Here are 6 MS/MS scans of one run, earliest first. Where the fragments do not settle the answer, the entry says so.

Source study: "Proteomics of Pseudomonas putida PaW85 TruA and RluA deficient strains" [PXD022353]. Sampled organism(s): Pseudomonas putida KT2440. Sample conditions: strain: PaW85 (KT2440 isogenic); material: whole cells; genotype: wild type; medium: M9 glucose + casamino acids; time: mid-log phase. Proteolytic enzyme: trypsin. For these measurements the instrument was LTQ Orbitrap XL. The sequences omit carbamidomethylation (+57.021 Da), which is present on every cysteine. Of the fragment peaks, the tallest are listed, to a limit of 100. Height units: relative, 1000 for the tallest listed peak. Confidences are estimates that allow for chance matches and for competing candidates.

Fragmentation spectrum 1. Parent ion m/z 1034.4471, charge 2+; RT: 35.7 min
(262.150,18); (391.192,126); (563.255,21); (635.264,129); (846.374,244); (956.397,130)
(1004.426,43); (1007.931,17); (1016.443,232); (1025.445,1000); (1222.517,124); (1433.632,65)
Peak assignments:
262.150: y2+ +SR
391.192: y3+ +E
635.264: y5+ +ED
1222.517: y10+
563.255: b5+
846.374: b8+ +PAD
1433.632: b13+
1025.445: prec-H2O++
Likeliest peptide: GRGYEPADSRQTDEDESR (0.90)

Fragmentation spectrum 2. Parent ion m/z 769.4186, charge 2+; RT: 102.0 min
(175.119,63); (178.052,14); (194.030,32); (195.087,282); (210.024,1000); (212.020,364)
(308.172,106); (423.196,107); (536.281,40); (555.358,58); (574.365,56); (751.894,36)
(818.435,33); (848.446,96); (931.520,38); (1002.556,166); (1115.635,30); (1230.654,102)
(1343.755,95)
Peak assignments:
175.119: y1+ +R
574.365: y5+
818.435: y7+ +ED
931.520: y8+ +L
1002.556: y9+ +A
1115.635: y10+ +I
1230.654: y11+ +D
1343.755: y12+ +L
195.087: b2+ +GH
308.172: b3+ +L
423.196: b4+ +D
536.281: b5+ +I
Likeliest peptide: GHLDIALEDGTIKR (0.50) / GHLDIALEDGTLKR (0.50)
Mass alone cannot separate the I and L versions.

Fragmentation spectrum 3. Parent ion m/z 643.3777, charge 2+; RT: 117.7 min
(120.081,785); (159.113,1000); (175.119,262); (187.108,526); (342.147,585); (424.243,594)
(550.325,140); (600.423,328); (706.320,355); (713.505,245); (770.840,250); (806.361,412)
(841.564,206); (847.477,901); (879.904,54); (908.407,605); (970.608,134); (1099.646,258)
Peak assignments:
175.119: y1+ +R
600.423: y5+
713.505: y6+ +L
841.564: y7+ +Q
970.608: y8+ +E
1099.646: y9+ +E
550.325: y9++
187.108: b2+ +SV
159.113: a2+
Likeliest peptide: SVEEQLALIKR (0.99)

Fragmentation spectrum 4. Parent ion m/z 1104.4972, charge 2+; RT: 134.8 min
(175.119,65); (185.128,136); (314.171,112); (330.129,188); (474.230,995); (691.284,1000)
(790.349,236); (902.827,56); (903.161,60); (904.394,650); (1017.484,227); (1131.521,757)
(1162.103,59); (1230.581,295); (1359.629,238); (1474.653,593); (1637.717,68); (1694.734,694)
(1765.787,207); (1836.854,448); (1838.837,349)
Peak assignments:
175.119: y1+ +R
474.230: y4+ +PSD
691.284: y6+ +GC
790.349: y7+ +V
904.394: y8+ +N
1017.484: y9+ +L
1131.521: y10+ +N
1230.581: y11+ +V
1359.629: y12+ +E
1474.653: y13+ +D
1637.717: y14+ +Y
1694.734: y15+ +G
1765.787: y16+ +A
185.128: b2+ +LA
314.171: b3+ +E
330.129: int. AEE
Likeliest peptide: LAEEAGYDEVNLNVGCPSDR (0.99)

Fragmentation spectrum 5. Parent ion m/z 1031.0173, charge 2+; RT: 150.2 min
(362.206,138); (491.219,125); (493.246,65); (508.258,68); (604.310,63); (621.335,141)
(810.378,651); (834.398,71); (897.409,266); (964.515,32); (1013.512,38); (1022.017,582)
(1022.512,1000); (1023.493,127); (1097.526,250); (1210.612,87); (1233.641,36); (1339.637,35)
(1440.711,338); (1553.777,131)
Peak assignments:
362.206: y3+ +SQK
493.246: y4+ +M
810.378: y7+ +PGY
897.409: y8+ +S
1097.526: y10+ +SL
1210.612: y11+ +L
1339.637: y12+ +E
1440.711: y13+ +T
1553.777: y14+ +L
508.258: b4+
621.335: b5+ +L
964.515: b8+ +TEL
491.219: b4-NH3+
604.310: b5-NH3+
834.398: b7-NH3+
1233.641: b11-H2O+
1022.017: prec-H2O++
1022.512: prec-NH3++
Likeliest peptide: QLEHLTELSLSPGYMSQK (0.50) / QLEHITELSLSPGYMSQK (0.50)
Mass alone cannot separate the I and L versions.

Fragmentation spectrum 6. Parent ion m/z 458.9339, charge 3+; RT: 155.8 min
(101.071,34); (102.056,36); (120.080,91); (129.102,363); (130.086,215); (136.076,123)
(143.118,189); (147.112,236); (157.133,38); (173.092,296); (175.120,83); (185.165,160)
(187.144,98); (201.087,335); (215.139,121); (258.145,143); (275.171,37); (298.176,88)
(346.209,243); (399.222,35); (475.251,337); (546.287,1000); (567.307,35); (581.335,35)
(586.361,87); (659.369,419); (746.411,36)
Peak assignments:
147.112: y1+ +K
275.171: y2+ +Q
346.209: y3+ +A
475.251: y4+ +E
546.287: y5+ +A
659.369: y6+ +I
129.102: y1-H2O+
130.086: y1-NH3+
258.145: y2-NH3+
298.176: b3-H2O+
399.222: b4-H2O+
173.092: int. AE-CO
187.144: int. TL-CO
201.087: int. AE
215.139: int. TL
101.071: immonium Q
102.056: immonium E
Likeliest peptide: TTLTLSVIAEAQK (0.98)